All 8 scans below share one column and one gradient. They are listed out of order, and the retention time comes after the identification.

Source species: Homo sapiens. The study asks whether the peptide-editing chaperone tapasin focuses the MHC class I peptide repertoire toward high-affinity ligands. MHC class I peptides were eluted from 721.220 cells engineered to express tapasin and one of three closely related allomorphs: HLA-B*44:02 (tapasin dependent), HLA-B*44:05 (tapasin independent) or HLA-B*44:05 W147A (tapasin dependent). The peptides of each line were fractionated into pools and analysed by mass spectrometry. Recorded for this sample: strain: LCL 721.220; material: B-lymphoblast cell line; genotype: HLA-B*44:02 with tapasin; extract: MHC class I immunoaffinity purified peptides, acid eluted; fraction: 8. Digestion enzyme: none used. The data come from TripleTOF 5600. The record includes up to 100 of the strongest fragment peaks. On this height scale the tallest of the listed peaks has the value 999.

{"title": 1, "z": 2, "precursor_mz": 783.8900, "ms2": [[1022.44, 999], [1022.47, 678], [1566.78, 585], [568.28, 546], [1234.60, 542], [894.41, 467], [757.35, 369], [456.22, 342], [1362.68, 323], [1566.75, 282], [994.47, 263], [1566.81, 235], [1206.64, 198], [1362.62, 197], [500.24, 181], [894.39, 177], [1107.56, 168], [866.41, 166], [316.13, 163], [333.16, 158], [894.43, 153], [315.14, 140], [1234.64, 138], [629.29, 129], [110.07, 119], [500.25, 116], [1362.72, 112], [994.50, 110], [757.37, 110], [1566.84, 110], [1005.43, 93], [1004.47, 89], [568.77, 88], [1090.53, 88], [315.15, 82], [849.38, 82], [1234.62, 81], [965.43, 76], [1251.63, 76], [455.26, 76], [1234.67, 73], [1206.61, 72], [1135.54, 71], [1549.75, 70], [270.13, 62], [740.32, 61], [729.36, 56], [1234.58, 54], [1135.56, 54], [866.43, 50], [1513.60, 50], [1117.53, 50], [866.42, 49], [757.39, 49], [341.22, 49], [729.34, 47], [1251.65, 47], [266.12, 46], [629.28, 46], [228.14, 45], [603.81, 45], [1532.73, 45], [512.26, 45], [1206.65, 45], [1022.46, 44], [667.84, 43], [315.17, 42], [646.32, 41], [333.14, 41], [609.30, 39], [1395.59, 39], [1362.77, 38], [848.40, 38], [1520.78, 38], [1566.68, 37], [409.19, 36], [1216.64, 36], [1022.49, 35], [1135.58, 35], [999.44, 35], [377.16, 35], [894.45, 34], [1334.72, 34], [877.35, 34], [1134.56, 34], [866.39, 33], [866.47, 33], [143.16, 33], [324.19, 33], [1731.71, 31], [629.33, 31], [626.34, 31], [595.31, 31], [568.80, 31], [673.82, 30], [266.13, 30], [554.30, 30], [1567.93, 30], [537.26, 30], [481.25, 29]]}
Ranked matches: {"REVDEQHQLVQW": "99%"}
Identified fragments: 316.13 = y2-NH3+, 333.16 = y2+, 568.28 = b9++, 609.30 = b10-NH3++, 629.29 = b5+, 740.32 = b6-NH3+, 757.35 = b6+, 866.41 = a7+, 894.41 = b7+, 994.47 = a8+, 1004.47 = b8-H2O+, 1005.43 = b8-NH3+, 1022.47 = b8+, 1117.53 = b9-H2O+, 1135.54 = b9+, 1234.62 = b10+, 1362.68 = b11+, 1566.78 = p+
Retention time: 39.3 min

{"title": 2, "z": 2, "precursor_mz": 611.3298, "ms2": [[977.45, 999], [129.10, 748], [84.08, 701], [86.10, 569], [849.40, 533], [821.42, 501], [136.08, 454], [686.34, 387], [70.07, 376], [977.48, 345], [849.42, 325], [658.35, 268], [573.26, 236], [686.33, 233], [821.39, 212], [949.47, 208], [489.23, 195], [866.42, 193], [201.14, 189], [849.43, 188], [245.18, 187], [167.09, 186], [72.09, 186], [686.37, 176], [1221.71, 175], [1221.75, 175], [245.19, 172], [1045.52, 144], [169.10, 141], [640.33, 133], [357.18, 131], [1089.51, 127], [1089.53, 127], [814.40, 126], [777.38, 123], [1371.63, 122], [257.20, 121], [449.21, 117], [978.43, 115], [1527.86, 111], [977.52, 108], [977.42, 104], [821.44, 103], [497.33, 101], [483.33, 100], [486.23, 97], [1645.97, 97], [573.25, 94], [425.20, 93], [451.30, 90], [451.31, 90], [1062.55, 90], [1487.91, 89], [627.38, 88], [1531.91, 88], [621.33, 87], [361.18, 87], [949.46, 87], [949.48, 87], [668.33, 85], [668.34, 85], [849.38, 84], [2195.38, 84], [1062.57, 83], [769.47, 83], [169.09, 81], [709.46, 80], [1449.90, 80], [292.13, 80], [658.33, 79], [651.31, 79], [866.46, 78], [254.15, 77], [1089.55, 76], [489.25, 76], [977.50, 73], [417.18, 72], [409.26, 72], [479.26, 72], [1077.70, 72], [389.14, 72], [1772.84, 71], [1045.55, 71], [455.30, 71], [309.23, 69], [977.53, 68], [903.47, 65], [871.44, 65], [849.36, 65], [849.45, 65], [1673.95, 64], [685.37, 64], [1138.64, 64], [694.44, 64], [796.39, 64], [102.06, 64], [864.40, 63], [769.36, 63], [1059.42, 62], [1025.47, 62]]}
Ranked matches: {"AERESLYQLL": "99%"}
Identified fragments: 86.10 = Imm-L/I, 136.08 = Imm-Y, 245.18 = y2+, 357.18 = b3+, 425.20 = b7++, 486.23 = b4+, 489.23 = b8++, 573.26 = b5+, 658.35 = a6+, 668.34 = b6-H2O+, 686.34 = b6+, 849.42 = b7+, 949.47 = a8+, 977.48 = b8+
Retention time: 53.2 min

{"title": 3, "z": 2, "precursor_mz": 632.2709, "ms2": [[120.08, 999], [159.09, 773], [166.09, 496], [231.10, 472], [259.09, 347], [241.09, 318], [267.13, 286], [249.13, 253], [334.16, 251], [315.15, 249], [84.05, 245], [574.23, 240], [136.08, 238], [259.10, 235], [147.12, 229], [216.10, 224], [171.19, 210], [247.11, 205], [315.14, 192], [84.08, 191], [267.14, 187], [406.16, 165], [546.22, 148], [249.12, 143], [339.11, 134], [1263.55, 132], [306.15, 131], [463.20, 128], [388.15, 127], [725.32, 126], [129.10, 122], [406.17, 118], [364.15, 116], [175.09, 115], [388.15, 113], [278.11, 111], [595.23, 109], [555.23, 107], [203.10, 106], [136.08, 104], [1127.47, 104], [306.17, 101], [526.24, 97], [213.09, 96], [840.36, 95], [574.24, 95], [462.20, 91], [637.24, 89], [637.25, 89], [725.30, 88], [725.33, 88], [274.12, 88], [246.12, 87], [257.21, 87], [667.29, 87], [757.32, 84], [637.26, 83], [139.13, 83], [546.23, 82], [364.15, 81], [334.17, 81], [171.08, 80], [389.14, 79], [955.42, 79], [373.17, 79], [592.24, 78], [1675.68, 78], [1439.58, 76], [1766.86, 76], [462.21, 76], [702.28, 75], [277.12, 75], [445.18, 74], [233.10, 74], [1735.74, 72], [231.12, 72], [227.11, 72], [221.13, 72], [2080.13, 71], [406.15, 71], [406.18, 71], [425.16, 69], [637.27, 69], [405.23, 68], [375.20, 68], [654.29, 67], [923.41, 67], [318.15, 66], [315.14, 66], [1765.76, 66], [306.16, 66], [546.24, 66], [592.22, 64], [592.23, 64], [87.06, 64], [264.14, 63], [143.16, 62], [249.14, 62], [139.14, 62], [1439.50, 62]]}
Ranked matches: {"EEFWQYNTF": "99%"}
Identified fragments: 120.08 = Imm-F, 136.08 = Imm-Y, 159.09 = Imm-W, 166.09 = y1+, 231.10 = a2+, 241.09 = b2-H2O+, 249.12 = y2-H2O+, 259.09 = b2+, 267.13 = y2+, 364.15 = y3-NH3+, 388.15 = b3-H2O+, 406.16 = b3+, 462.21 = int. FWQ, 574.23 = b4-H2O+, 592.24 = b4+, 654.29 = y5-H2O+
Retention time: 61.6 min

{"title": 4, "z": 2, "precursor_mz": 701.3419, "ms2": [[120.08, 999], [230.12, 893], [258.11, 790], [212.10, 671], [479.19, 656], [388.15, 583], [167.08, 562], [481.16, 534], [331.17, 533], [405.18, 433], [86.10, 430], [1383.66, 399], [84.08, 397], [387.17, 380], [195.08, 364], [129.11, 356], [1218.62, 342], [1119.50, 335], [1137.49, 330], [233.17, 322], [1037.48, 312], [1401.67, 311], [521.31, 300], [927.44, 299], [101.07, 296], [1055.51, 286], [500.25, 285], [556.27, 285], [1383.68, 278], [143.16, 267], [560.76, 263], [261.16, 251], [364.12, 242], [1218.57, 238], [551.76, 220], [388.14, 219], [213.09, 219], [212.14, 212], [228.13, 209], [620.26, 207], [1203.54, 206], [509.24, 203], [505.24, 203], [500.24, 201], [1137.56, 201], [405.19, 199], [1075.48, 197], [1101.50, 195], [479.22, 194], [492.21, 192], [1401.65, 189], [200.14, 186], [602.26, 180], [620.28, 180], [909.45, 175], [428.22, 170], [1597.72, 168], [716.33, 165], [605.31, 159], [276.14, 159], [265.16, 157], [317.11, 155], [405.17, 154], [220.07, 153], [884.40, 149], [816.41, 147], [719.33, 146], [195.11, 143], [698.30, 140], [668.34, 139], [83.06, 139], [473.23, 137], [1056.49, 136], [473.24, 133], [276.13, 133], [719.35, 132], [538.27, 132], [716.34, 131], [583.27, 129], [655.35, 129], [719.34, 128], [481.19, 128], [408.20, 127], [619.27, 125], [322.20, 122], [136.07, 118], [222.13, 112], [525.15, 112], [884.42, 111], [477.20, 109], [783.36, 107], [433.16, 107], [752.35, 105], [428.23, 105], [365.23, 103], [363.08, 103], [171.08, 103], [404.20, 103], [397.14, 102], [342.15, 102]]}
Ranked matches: {"QEFLTDM(ox)KQVF": "99%"}
Identified fragments: 230.12 = a2+, 387.17 = b3-H2O+, 388.15 = b3-NH3+, 405.18 = b3+, 500.25 = b4-H2O+, 505.24 = b8++, 521.31 = y4+, 560.76 = b9-NH3++, 668.34 = y5+, 716.33 = b6-H2O+, 783.36 = y6+, 884.42 = y7+, 1119.50 = b9-H2O+, 1218.57 = b10-H2O+, 1401.67 = p+
Retention time: 45.3 min

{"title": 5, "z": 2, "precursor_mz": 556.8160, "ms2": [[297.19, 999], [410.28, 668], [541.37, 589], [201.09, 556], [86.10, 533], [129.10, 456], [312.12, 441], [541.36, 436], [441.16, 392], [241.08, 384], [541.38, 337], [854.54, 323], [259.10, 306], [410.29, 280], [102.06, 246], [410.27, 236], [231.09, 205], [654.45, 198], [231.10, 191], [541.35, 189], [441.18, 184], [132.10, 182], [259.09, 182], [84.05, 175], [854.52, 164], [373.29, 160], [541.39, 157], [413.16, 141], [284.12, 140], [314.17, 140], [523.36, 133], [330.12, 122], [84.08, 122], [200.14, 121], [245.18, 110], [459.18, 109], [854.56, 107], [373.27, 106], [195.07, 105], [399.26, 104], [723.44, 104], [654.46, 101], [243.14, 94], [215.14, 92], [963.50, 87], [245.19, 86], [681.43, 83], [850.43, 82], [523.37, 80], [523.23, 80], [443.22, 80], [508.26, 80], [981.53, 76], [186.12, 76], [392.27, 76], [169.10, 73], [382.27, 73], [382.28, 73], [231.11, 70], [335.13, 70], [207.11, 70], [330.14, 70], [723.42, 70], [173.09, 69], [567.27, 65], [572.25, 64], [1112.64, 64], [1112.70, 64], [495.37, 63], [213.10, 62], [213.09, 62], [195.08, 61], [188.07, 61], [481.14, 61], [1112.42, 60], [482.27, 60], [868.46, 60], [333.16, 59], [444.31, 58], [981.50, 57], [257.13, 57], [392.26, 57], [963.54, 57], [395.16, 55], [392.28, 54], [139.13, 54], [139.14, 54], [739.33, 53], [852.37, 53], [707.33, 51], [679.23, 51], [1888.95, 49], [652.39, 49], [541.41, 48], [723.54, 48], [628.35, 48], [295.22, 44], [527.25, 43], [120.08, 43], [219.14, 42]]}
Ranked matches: {"EEAELPAKIL": "99%"}
Identified fragments: 84.08 = Imm-K-NH3, 86.10 = Imm-L/I, 102.06 = a1+, 132.10 = y1+, 231.10 = a2+, 241.08 = b2-H2O+, 245.19 = y2+, 259.10 = b2+, 297.19 = int. PAK, 312.12 = b3-H2O+, 314.17 = int. AEL, 330.14 = b3+, 373.29 = y3+, 392.26 = y7++, 441.16 = b4-H2O+, 444.31 = y4+, 459.18 = b4+, 482.27 = b9-H2O++, 541.37 = y5+, 572.25 = b5+, 654.45 = y6+, 850.43 = b8-H2O+, 854.54 = y8+, 868.46 = b8+, 963.50 = b9-H2O+, 981.53 = b9+, 1112.64 = p+
Retention time: 44.7 min

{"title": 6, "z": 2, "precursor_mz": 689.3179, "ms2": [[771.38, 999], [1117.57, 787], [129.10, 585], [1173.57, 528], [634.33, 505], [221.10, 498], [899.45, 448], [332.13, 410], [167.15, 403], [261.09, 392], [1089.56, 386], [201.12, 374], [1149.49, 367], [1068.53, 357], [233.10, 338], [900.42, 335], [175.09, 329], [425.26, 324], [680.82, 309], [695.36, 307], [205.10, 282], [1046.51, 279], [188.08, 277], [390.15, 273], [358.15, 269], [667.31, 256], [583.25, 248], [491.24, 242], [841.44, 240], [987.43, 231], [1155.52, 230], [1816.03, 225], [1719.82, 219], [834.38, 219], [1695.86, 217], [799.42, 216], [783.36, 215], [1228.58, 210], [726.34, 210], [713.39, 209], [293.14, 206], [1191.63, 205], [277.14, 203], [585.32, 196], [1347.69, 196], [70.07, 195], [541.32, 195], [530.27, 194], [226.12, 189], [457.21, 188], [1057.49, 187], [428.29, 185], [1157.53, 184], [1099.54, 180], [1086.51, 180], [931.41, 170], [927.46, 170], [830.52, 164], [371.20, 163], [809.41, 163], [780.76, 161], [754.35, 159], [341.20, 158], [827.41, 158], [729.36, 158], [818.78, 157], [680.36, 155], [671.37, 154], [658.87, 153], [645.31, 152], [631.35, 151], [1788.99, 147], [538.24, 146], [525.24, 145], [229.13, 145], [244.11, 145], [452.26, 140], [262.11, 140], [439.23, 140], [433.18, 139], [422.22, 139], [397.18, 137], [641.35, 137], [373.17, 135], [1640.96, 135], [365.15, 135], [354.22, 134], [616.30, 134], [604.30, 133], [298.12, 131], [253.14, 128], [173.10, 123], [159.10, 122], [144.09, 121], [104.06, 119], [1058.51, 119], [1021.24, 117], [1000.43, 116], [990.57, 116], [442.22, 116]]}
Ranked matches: {"MEAFQHRSVSW": "90%"}
Identified fragments: 104.06 = Imm-M, 205.10 = y1+, 233.10 = a2+, 261.09 = b2+, 332.13 = b3+, 634.33 = y5+, 754.35 = y6-NH3+, 771.38 = y6+, 899.45 = y7+, 900.42 = b7+, 987.43 = b8+, 1046.51 = y8+, 1086.51 = b9+, 1099.54 = y9-H2O+, 1117.57 = y9+, 1155.52 = b10-H2O+, 1173.57 = b10+, 1228.58 = y10-H2O+
Retention time: 38.2 min

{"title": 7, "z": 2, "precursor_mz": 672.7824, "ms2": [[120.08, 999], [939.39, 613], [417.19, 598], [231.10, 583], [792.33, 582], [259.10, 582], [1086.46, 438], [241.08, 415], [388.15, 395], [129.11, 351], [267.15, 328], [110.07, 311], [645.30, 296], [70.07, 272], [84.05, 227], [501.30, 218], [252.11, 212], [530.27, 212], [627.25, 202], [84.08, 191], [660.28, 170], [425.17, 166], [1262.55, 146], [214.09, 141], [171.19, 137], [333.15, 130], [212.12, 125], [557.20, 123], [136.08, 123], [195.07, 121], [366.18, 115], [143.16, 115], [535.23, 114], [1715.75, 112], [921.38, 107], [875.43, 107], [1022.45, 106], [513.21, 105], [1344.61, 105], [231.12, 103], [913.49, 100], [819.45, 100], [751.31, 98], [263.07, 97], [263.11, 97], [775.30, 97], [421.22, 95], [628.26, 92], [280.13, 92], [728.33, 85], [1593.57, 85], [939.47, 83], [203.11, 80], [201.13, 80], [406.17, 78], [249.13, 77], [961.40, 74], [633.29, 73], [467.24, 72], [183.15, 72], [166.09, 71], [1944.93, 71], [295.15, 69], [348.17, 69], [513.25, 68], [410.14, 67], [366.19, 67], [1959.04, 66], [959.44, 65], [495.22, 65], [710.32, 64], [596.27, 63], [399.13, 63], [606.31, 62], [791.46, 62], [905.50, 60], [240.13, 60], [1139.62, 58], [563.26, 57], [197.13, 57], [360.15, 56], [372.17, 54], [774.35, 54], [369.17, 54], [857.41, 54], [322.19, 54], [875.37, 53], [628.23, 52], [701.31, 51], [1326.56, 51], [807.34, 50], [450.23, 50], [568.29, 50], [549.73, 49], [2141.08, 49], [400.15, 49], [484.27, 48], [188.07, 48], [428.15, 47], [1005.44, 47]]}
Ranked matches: {"EEFFM(ox)DLHNF": "99%"}
Identified fragments: 120.08 = Imm-F, 166.09 = y1+, 231.10 = a2+, 241.08 = b2-H2O+, 259.10 = b2+, 263.07 = int. M(ox)D, 263.11 = y2-NH3+, 280.13 = y2+, 366.18 = int. DLH, 388.15 = b3-H2O+, 410.14 = int. FM(ox)D, 417.19 = y3+, 513.21 = int. M(ox)DLH, 530.27 = y4+, 557.20 = int. FFM(ox)D, 628.26 = y5-NH3+, 645.30 = y5+, 775.30 = y6-NH3+, 792.33 = y6+, 1086.46 = y8+
Retention time: 57.2 min

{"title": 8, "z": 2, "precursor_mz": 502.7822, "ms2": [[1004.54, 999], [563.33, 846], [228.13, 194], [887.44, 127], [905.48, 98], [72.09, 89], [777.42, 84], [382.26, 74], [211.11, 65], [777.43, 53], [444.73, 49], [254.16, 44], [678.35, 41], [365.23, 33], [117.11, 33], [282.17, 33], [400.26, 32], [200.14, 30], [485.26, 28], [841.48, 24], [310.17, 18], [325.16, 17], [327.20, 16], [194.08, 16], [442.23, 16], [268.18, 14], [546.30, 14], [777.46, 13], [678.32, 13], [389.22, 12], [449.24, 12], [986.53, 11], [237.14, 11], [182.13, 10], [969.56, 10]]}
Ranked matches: {"VQVDPRKY": "99%"}
Identified fragments: 200.14 = a2+, 211.11 = b2-NH3+, 228.13 = b2+, 254.16 = int. PR, 282.17 = y4++, 310.17 = y2+, 327.20 = b3+, 382.26 = int. PRK, 389.22 = y6++, 442.23 = b4+, 444.73 = y7-NH3++, 449.24 = y3-NH3+, 546.30 = y4-NH3+, 563.33 = y4+, 678.35 = y5+, 777.42 = y6+, 905.48 = y7+, 1004.54 = p+
Retention time: 31.1 min